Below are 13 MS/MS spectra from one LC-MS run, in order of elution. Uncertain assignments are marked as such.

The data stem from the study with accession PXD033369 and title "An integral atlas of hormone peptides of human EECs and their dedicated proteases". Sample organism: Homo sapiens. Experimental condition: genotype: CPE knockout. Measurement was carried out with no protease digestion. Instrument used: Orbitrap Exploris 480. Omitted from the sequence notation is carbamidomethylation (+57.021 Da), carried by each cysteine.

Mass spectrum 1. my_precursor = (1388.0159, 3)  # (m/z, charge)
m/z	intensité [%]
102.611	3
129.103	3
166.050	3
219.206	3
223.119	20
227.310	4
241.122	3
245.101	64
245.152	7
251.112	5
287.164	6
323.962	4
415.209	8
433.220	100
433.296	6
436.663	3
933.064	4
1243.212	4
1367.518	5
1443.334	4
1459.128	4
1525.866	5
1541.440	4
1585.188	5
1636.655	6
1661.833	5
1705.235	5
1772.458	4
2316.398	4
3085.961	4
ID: unassigned
Neutral mass: 4161.026 Da

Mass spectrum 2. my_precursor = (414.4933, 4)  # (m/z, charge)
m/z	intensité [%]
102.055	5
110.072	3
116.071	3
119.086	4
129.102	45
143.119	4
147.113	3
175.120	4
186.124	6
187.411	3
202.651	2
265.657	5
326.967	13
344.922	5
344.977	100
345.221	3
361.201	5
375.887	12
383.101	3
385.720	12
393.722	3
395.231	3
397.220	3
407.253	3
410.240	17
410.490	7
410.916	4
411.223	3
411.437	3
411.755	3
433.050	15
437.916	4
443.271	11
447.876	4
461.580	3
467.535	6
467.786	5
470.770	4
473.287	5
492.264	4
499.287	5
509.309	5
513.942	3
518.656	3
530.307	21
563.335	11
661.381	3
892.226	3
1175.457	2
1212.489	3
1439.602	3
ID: KKCIQDFKKIHIP
Match confidence: 0.45
Neutral mass: 1653.944 Da
Annotated peaks:
* 110.072 = imm(H)
* 116.071 = y(1)
* 129.102 = b(2)^2+
* 265.657 = b(4)^2+
* 375.887 = y(9)^3+
* 410.240 = parent-17^4+
* 410.490 = parent-17^4+ isotope
* 499.287 = y(8)^2+
* 530.307 = b(4)
* 563.335 = y(9)^2+

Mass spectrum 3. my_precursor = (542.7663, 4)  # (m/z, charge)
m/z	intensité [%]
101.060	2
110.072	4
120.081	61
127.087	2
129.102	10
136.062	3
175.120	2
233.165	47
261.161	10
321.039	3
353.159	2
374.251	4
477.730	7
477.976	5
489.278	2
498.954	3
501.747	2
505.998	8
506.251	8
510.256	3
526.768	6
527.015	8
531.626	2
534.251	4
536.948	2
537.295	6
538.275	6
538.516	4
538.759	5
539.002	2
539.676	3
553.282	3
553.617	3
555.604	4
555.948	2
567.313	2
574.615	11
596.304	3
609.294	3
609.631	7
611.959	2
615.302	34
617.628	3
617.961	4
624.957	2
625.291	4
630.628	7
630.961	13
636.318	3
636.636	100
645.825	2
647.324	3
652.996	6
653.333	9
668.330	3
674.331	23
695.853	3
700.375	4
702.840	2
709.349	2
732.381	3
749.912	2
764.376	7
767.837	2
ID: FLGEGHHRVQENQM(+15.99)DKAR
Match confidence: 0.99
Monoisotopic mass: 2167.0341 Da | Backbone bonds with an ion: 12 of 17 | Neutral mass: 2167.036 Da | Order not fixed by the main ion series: R8-E11, K16-A17
Annotated peaks:
* 110.072 = imm(H)
* 120.081 = imm(F)
* 175.120 = y(1)
* 233.165 = a(2)
* 261.161 = b(2)
* 374.251 = y(3)
* 477.730 = y(16)^4+
* 489.278 = y(4)
* 505.998 = y(17)^4+
* 506.251 = y(17)^4+ isotope
* 526.768 = parent-64^4+
* 527.015 = parent-64^4+ isotope
* 538.516 = parent-17^4+
* 555.604 = y(13)^3+
* 574.615 = y(14)^3+
* 609.294 = y(10)-17^2+
* 617.628 = y(15)^3+
* 617.961 = y(15)^3+ isotope
* 636.318 = y(5)
* 636.636 = y(16)^3+
* 645.825 = b(11)^2+
* 674.331 = y(17)^3+
* 695.853 = y(11)^2+
* 700.375 = y(6)-64
* 702.840 = b(12)^2+
* 764.376 = y(6)

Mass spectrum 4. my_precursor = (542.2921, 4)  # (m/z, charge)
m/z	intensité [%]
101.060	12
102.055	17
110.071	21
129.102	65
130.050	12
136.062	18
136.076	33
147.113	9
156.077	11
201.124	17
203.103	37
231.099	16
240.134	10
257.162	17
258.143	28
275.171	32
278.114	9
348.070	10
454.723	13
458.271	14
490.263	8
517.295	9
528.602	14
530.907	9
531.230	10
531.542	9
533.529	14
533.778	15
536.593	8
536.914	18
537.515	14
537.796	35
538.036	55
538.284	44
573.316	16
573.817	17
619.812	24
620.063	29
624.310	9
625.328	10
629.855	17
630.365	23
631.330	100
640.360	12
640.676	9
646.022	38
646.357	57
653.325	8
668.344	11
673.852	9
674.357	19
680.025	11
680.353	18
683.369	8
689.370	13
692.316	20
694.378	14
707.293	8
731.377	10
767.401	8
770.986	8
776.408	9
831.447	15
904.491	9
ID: TEKEKYEITEQRKIDQK
Match confidence: 0.99
Monoisotopic mass: 2165.1328 Da | Backbone bonds with an ion: 8 of 16 | Neutral mass: 2165.139 Da | Order not fixed by the main ion series: T1-E2, E4-Y6, T9-E10, Q11-D15
Annotated peaks:
* 102.055 = imm(E)
* 129.102 = y(1)-18
* 136.076 = imm(Y)
* 147.113 = y(1)
* 203.103 = a(2)
* 231.099 = b(2)
* 257.162 = y(2)-18
* 258.143 = y(2)-17
* 275.171 = y(2)
* 454.723 = b(7)^2+
* 458.271 = y(7)^2+
* 537.796 = parent-18^4+
* 538.036 = parent-17^4+
* 538.284 = parent-17^4+ isotope
* 573.316 = y(9)^2+
* 573.817 = y(9)^2+ isotope
* 629.855 = y(10)^2+
* 631.330 = b(15)^3+
* 646.022 = y(15)^3+
* 646.357 = y(15)^3+ isotope
* 694.378 = y(11)^2+
* 767.401 = y(12)-17^2+
* 831.447 = y(13)-17^2+
* 904.491 = y(14)^2+

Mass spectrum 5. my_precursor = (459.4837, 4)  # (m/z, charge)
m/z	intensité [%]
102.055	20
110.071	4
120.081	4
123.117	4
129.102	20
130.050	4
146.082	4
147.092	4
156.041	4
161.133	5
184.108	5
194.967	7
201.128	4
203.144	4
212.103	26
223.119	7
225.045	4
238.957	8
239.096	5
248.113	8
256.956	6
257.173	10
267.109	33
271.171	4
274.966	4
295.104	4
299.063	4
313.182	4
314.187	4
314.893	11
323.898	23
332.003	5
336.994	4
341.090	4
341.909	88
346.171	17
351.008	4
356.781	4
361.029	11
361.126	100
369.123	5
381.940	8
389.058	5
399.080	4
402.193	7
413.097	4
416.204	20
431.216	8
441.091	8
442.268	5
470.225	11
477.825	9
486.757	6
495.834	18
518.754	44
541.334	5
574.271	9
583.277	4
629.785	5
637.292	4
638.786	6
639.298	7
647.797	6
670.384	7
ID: LKEAVEEPSSKDVM(+15.99)EK
Match confidence: 0.90
Monoisotopic mass: 1833.9030 Da | Backbone bonds with an ion: 8 of 15 | Neutral mass: 1833.906 Da | Order not fixed by the main ion series: K2-A4, S9-K11, D12-V13, M14-K16
Annotated peaks:
* 102.055 = imm(E)
* 129.102 = y(1)-18
* 212.103 = y(3)^2+
* 271.171 = b(5)^2+
* 346.171 = y(9)^3+
* 431.216 = y(15)^4+
* 442.268 = b(4)
* 470.225 = y(8)^2+
* 486.757 = y(9)-64^2+
* 518.754 = y(9)^2+
* 541.334 = b(5)
* 574.271 = y(10)-18^2+
* 583.277 = y(10)^2+
* 637.292 = y(5)
* 638.786 = y(11)-18^2+
* 647.797 = y(11)^2+
* 670.384 = b(6)

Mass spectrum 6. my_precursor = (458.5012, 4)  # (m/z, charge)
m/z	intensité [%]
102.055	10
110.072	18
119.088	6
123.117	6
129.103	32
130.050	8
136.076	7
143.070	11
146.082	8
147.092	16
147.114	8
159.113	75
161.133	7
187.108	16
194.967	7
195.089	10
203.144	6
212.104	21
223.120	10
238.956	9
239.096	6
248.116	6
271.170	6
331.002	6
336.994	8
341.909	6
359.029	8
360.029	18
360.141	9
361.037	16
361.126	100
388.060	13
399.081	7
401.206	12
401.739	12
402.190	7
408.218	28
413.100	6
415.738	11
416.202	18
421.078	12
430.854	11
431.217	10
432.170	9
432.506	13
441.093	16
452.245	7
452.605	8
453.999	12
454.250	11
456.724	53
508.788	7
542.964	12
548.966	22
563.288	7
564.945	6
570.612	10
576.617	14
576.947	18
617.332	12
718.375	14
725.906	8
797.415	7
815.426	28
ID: SVGHHLGKSIPTDNQIK
Match confidence: 0.90
Monoisotopic mass: 1829.9748 Da | Backbone bonds with an ion: 7 of 16 | Neutral mass: 1829.976 Da | Order not fixed by the main ion series: S1-V2, G3-H4, H5-S9, D13-I16
Annotated peaks:
* 110.072 = imm(H)
* 129.103 = y(1)-18
* 147.114 = y(1)
* 159.113 = a(2)
* 187.108 = b(2)
* 408.218 = y(7)^2+
* 431.217 = int. VGHH
* 452.245 = b(9)^2+
* 453.999 = parent-18^4+
* 454.250 = parent-17^4+
* 508.788 = b(10)^2+
* 548.966 = y(15)^3+
* 617.332 = y(5)
* 718.375 = y(6)
* 725.906 = y(13)^2+
* 797.415 = y(7)-18
* 815.426 = y(7)

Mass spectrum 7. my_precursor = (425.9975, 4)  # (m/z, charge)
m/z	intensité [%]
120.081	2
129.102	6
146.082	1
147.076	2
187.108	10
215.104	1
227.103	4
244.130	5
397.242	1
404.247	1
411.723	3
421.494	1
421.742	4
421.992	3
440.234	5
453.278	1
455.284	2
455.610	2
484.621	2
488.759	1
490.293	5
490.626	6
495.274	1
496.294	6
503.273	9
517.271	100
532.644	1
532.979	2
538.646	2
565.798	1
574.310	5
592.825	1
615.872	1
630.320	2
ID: ARAYGFRGPGPQLRR-(-0.98)
Match confidence: 0.90
Monoisotopic mass: 1699.9495 Da | Backbone bonds with an ion: 5 of 14 | Neutral mass: 1699.961 Da | Order not fixed by the main ion series: A1-R7, Q12-R15
Annotated peaks:
* 120.081 = imm(F)
* 411.723 = b(7)^2+
* 421.494 = parent-18^4+
* 421.742 = parent-17^4+
* 421.992 = parent-17^4+ isotope
* 440.234 = b(8)^2+
* 488.759 = b(9)^2+
* 517.271 = b(10)^2+
* 565.798 = b(11)^2+

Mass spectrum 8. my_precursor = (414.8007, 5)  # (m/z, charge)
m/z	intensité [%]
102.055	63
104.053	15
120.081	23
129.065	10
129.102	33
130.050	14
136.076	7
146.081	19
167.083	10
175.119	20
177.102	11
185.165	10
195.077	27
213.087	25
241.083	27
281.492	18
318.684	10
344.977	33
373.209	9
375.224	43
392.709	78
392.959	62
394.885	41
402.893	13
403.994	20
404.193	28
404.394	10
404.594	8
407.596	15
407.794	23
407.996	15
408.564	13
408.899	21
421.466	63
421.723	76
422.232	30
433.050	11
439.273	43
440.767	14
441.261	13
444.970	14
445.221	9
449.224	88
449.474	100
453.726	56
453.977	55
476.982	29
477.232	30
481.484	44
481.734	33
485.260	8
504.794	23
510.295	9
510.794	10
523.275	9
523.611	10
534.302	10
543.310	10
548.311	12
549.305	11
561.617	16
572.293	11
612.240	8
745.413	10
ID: EEEDNRDSSMKLSFRAR
Match confidence: 0.99
Monoisotopic mass: 2068.9596 Da | Backbone bonds with an ion: 10 of 16 | Neutral mass: 2068.967 Da | Order not fixed by the main ion series: R6-D7, S13-A16
Annotated peaks:
* 102.055 = a(1)
* 104.053 = imm(M)
* 120.081 = imm(F)
* 175.119 = y(1)
* 241.083 = b(2)-18
* 318.684 = y(5)^2+
* 375.224 = y(6)^2+
* 394.885 = y(10)^3+
* 439.273 = y(7)^2+
* 485.260 = y(12)^3+
* 504.794 = y(8)^2+
* 523.275 = y(13)^3+
* 523.611 = y(13)^3+ isotope
* 548.311 = y(9)^2+
* 561.617 = y(14)^3+

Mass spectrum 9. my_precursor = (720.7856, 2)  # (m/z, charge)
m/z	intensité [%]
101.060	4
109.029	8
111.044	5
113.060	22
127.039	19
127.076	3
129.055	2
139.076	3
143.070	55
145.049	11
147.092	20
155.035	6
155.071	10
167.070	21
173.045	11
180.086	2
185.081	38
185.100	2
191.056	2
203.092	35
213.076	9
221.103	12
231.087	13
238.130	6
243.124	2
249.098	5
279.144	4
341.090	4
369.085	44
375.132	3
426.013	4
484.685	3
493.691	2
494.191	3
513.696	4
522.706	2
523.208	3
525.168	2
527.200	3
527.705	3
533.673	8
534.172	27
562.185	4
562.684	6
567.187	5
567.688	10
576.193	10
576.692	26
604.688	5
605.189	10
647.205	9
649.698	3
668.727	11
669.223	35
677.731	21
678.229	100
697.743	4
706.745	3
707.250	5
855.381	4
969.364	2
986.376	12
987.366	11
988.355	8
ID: no confident match
Neutral mass: 1439.557 Da

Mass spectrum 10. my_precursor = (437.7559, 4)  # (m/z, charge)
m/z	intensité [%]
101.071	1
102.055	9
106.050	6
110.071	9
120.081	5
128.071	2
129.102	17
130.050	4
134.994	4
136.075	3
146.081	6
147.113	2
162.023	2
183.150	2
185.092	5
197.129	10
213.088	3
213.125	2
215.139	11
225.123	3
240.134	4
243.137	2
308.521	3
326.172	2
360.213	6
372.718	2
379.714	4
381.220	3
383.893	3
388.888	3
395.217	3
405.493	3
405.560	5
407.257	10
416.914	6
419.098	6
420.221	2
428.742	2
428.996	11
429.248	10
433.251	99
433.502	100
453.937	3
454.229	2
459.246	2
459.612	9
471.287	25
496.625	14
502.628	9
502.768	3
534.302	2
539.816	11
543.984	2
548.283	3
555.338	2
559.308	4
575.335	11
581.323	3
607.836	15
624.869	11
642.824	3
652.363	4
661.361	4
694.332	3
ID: ELEKVAHQLQALRRG
Match confidence: 0.95
Monoisotopic mass: 1746.9853 Da | Backbone bonds with an ion: 8 of 14 | Neutral mass: 1746.994 Da | Order not fixed by the main ion series: L9-G15
Annotated peaks:
* 101.071 = imm(Q)
* 102.055 = a(1)
* 110.071 = imm(H)
* 215.139 = a(2)
* 225.123 = b(2)-18
* 243.137 = b(2)
* 360.213 = y(9)^3+
* 383.893 = y(10)^3+
* 395.217 = b(7)-18^2+
* 405.493 = y(14)^4+
* 407.257 = y(7)^2+
* 416.914 = y(11)^3+
* 433.251 = parent-18^4+
* 433.502 = parent-17^4+
* 459.246 = b(8)-18^2+
* 459.612 = y(12)^3+
* 471.287 = y(8)^2+
* 502.628 = y(13)^3+
* 539.816 = y(9)^2+
* 555.338 = y(5)-17
* 575.335 = y(10)^2+
* 624.869 = y(11)^2+
* 652.363 = b(6)-18

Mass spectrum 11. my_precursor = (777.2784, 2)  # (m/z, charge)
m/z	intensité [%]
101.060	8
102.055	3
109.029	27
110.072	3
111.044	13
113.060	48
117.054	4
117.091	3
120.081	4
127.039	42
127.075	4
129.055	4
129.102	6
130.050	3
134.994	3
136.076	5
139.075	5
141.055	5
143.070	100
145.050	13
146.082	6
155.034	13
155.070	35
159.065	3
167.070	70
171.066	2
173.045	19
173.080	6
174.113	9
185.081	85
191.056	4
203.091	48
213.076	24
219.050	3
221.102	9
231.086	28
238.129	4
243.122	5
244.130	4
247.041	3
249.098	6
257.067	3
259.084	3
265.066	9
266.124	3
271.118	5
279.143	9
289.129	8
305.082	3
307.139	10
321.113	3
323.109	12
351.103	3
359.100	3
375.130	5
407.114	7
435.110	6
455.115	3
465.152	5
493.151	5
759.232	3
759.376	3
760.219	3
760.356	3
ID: none found
Neutral mass: 1552.542 Da

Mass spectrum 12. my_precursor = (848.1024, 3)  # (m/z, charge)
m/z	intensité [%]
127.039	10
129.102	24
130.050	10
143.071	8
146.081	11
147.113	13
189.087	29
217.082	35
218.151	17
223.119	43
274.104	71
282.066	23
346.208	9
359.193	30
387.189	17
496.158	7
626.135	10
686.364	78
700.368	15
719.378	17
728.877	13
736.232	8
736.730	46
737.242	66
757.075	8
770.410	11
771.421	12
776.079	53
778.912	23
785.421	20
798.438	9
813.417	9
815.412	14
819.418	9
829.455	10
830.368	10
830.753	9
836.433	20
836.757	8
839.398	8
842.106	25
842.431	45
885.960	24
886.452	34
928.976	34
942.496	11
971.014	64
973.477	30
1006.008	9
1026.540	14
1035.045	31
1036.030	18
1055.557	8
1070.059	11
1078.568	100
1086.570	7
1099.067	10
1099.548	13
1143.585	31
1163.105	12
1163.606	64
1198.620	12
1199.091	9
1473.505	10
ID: SEGLSQGLVDREKGLSAEPGWQAK
Match confidence: 0.99
Monoisotopic mass: 2541.2823 Da | Backbone bonds with an ion: 19 of 23 | Neutral mass: 2541.285 Da | Order not fixed by the main ion series: S1-E2, R11-K13, P19-G20
Annotated peaks:
* 129.102 = y(1)-18
* 147.113 = y(1)
* 189.087 = a(2)
* 217.082 = b(2)
* 218.151 = y(2)
* 274.104 = b(3)
* 346.208 = y(3)
* 359.193 = a(4)
* 387.189 = b(4)
* 686.364 = y(6)
* 700.368 = b(13)^2+
* 728.877 = b(14)^2+
* 757.075 = y(21)^3+
* 770.410 = y(14)-17^2+
* 776.079 = y(22)^3+
* 778.912 = y(14)^2+
* 785.421 = b(15)^2+
* 815.412 = y(7)
* 836.433 = y(15)^2+
* 842.106 = parent-18^3+
* 842.431 = parent-17^3+
* 885.960 = y(16)^2+
* 886.452 = y(8)
* 928.976 = b(18)^2+
* 942.496 = y(17)^2+
* 971.014 = y(18)^2+
* 973.477 = y(9)
* 1006.008 = b(20)^2+
* 1026.540 = y(19)-17^2+
* 1035.045 = y(19)^2+
* 1070.059 = y(20)-17^2+
* 1078.568 = y(20)^2+
* 1086.570 = y(10)
* 1099.067 = b(21)^2+
* 1143.585 = y(11)
* 1163.606 = y(22)^2+

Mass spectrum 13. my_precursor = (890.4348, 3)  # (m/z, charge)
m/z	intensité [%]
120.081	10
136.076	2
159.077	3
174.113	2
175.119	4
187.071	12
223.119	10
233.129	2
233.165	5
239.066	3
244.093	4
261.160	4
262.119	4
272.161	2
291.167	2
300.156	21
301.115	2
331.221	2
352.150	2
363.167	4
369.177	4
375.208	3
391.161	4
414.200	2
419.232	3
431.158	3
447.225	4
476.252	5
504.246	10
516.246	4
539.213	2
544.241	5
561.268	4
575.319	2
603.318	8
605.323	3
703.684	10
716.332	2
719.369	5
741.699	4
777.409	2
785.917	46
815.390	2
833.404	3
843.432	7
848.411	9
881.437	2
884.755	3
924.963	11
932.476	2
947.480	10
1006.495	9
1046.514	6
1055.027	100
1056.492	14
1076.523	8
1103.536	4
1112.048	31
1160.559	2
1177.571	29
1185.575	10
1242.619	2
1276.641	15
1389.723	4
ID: GELFNPYYDPLQWKSSHFERR
Match confidence: 0.99
Monoisotopic mass: 2668.2823 Da | Backbone bonds with an ion: 10 of 20 | Neutral mass: 2668.283 Da | Order not fixed by the main ion series: G1-E2, P10-E19
Annotated peaks:
* 120.081 = imm(F)
* 136.076 = imm(Y)
* 159.077 = a(2)
* 175.119 = y(1)
* 187.071 = b(2)
* 233.165 = int. LF-28
* 261.160 = int. LF
* 262.119 = int. FN
* 272.161 = a(3)
* 300.156 = b(3)
* 331.221 = y(2)
* 419.232 = a(4)
* 447.225 = b(4)
* 504.246 = int. ELFN
* 539.213 = int. PYYD
* 544.241 = b(5)-17
* 561.268 = b(5)
* 777.409 = y(12)-17^2+
* 785.917 = y(12)^2+
* 843.432 = y(13)^2+
* 884.755 = parent-17^3+
* 924.963 = y(14)^2+
* 1006.495 = y(15)^2+
* 1046.514 = y(16)-17^2+
* 1055.027 = y(16)^2+
* 1103.536 = y(17)-17^2+
* 1112.048 = y(17)^2+
* 1185.575 = y(18)^2+